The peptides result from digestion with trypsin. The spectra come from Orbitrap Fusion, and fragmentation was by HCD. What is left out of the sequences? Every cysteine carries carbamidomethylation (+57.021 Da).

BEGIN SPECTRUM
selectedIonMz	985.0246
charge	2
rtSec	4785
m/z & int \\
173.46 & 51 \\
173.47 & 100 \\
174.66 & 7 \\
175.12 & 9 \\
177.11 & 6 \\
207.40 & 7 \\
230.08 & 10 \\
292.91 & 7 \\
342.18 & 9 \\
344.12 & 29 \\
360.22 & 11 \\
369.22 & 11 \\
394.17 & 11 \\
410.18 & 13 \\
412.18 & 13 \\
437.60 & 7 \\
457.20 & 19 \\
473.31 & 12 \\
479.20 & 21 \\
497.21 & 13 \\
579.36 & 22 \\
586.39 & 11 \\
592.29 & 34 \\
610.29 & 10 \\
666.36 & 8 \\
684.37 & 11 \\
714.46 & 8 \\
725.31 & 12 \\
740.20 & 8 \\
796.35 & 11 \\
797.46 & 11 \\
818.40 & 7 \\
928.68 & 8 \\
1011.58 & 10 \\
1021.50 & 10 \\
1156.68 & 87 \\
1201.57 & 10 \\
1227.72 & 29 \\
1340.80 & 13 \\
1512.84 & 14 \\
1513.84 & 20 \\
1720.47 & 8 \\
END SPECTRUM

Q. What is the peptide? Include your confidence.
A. DGGNLGDLAPTMLQLLNVK (high)

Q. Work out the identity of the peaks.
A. b3 at 230.08 | internal GGNL at 342.18 | b4 at 344.12 | y3 at 360.22 | b5 at 457.20 | y4 at 473.31 | y5 at 586.39 | internal PTMLQL at 684.37 | y6 at 714.46 | b8-NH3 at 725.31 | b9-NH3 at 796.35 | y10 at 1156.68 | y11 at 1227.72 | y12 at 1340.80 | y14 at 1512.84 | y14 iso1 at 1513.84

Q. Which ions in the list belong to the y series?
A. y3, y4, y5, y6, y10, y11, y12 and y14.

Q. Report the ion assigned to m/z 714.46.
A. The annotation at m/z 714.46 is y6, which stands for the last 6 residues (QLLNVK), charge 1+.

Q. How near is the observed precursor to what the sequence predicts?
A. Theory gives m/z 985.0248; the error is then -0.2 ppm.